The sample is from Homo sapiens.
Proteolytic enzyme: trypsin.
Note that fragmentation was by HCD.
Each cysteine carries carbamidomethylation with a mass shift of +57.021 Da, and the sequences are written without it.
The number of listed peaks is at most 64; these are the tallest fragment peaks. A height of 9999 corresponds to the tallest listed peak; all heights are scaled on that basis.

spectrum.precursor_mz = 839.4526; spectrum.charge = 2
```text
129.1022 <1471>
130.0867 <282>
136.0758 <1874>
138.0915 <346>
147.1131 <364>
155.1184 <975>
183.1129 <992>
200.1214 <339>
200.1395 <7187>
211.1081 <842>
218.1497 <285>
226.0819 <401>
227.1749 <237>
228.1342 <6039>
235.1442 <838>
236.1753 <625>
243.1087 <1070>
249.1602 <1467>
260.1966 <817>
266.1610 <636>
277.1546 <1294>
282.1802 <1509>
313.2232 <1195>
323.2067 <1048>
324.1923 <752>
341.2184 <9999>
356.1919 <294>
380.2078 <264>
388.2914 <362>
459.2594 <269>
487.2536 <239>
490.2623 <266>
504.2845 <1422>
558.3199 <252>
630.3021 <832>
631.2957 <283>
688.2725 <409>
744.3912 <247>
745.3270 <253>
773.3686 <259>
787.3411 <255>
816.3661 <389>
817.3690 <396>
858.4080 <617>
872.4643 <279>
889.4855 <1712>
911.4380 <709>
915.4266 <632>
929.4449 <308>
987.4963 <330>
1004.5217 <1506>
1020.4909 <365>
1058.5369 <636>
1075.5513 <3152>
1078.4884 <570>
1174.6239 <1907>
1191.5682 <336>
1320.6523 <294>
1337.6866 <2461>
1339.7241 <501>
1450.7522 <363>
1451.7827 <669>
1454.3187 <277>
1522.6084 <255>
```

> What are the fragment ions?
129.1022 y_1-H2O, 130.0867 y_1-NH3, 136.0758 imm Y, 147.1131 y_1, 200.1395 a_2, 211.1081 b_2-NH3, 227.1749 int. LL, 228.1342 b_2, 249.1602 int. LY-CO, 260.1966 y_2, 266.1610 int. HK, 277.1546 int. LY, 313.2232 a_3, 323.2067 b_3-H2O, 324.1923 b_3-NH3, 341.2184 b_3, 388.2914 y_3, 487.2536 b_4-NH3, 504.2845 b_4, 872.4643 y_7-NH3, 889.4855 y_7, 987.4963 y_8-NH3, 1004.5217 y_8, 1058.5369 y_9-NH3, 1075.5513 y_9, 1174.6239 y_10, 1320.6523 y_11-NH3, 1337.6866 y_11, 1450.7522 y_12

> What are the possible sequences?
NLLYVADSYNHKIK, 99%